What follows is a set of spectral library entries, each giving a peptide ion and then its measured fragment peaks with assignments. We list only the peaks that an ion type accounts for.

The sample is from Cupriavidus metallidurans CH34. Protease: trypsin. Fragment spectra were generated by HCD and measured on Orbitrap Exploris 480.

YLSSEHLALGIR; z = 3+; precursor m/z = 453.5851
158.092 25 y1-NH3
175.119 100 y1
242.151 12 int ALG
249.159 68 a2
271.176 20 y2-NH3
288.203 39 y2
345.225 18 y3
390.249 40 y7 2+
441.173 17 int SSEH
458.309 17 y4
529.344 67 y5
541.801 16 y10 2+
642.433 62 y6
779.489 25 y7
P(correct): 99%